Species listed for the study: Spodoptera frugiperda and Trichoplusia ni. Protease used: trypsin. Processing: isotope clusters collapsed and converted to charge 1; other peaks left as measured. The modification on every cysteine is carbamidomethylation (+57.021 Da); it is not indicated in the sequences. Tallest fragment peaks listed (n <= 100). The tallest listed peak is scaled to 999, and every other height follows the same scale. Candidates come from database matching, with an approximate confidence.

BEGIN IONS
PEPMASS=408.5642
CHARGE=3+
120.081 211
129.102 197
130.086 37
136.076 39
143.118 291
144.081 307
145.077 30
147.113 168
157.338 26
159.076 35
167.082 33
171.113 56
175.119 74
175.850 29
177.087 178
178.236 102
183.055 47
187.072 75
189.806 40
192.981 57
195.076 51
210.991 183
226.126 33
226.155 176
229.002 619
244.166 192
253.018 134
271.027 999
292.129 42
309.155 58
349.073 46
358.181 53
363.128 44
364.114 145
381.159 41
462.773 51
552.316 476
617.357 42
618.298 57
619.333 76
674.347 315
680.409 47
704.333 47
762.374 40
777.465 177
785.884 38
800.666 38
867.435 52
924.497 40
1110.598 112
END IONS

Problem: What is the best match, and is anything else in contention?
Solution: IGEFPKPPNPK
Probability: 99%

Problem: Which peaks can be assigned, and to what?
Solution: 120.081 [imm. F]; 129.102 [y1-H2O]; 130.086 [y1-NH3]; 143.118 [a2]; 147.113 [y1]; 171.113 [b2]; 226.155 [y2-H2O]; 244.166 [y2]; 309.155 [internal PPN]; 462.773 [y8^2+]; 552.316 [y5]; 680.409 [y6]; 777.465 [y7]; 1110.598 [y10]

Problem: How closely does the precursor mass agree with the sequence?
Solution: -0.2 ppm, based on a calculated m/z of 408.5643.

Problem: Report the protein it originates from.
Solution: NADH dehydrogenase [ubiquinone] 1 alpha subcomplex subunit 9, mitochondrial (LOC113508214, A0A7E5X3L0, Trichoplusia ni), residues 385 to 395.

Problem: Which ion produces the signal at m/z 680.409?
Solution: For m/z 680.409, the assignment is y6: the last 6 residues (KPPNPK), charge 1+.

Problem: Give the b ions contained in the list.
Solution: b2.